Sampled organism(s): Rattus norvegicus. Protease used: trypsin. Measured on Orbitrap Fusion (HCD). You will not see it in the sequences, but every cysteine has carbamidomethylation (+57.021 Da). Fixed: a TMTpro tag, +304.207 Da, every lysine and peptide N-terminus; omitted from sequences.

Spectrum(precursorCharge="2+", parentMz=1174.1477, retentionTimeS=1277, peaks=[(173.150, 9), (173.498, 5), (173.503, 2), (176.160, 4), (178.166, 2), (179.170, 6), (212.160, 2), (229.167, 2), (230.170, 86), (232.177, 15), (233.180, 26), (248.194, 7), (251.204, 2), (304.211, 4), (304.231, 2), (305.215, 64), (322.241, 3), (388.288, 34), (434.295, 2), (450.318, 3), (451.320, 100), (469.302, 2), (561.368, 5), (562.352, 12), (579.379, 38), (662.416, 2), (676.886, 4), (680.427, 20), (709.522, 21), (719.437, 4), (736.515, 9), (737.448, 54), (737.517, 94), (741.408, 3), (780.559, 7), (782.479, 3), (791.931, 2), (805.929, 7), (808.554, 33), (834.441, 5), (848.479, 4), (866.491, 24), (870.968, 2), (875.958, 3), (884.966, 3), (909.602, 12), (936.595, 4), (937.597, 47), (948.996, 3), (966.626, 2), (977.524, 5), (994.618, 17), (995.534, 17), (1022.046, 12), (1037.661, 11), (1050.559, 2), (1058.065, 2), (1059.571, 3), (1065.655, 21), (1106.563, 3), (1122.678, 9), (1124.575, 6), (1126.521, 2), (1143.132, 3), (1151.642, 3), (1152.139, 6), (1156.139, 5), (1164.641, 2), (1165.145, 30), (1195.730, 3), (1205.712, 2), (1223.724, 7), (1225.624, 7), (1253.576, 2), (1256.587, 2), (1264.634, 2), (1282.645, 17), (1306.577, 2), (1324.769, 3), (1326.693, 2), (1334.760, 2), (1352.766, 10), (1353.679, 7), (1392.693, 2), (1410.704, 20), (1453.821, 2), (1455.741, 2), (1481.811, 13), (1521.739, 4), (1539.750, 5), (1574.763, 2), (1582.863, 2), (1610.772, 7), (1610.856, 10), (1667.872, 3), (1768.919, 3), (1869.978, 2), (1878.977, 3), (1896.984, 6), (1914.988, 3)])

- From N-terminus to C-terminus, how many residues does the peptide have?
  The peptide is 14 residues long.

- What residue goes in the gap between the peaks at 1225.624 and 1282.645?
  The gap comes to 57.021. The residue that fits is glycine (G), residue mass 57.021.

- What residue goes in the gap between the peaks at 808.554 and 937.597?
  A gap of 129.043 fits glutamate (E), residue mass 129.043.

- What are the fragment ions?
  - 451.32: y1 +K
- 579.38: y2 +Q
- 680.43: y3 +T
- 737.45: y4 +G
- 866.49: y5 +E
- 995.53: y6 +E
- 1124.58: y7 +E
- 1225.62: y8 +T
- 1282.65: y9 +G
- 1353.68: y10 +A
- 1410.70: y11 +G
- 1539.75: y12 +E
- 1610.77: y13 +A
- 737.52: b1 +K
- 808.55: b2 +A
- 937.60: b3 +E
- 994.62: b4 +G
- 1065.66: b5 +A
- 1122.68: b6 +G
- 1223.72: b7 +T
- 1352.77: b8 +E
- 676.89: b8 2+
- 1481.81: b9 +E
- 741.41: b9 2+
- 1610.86: b10 +E
- 805.93: b10 2+
- 1667.87: b11 +G
- 834.44: b11 2+
- 1768.92: b12 +T
- 884.97: b12 2+
- 1896.98: b13 +Q
- 949.00: b13 2+
- 434.30: y1-NH3
- 561.37: y2-H2O
- 562.35: y2-NH3
- 662.42: y3-H2O
- 719.44: y4-H2O
- 848.48: y5-H2O
- 977.52: y6-H2O
- 1106.56: y7-H2O
- 1264.63: y9-H2O
- 1392.69: y11-H2O
- 1521.74: y12-H2O
- 1205.71: b7-H2O
- 1334.76: b8-H2O
- 875.96: b12-H2O 2+
- 1878.98: b13-H2O
- 709.52: a1
- 780.56: a2
- 909.60: a3
- 966.63: a4
- 1037.66: a5
- 1195.73: a7
- 1324.77: a8
- 1453.82: a9
- 1582.86: a10
- 1165.15: p-H2O 2+
- 305.22: whole tag

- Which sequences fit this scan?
  KAEGAGTEEEGTQK
Confidence: 99%
Competing matches: none close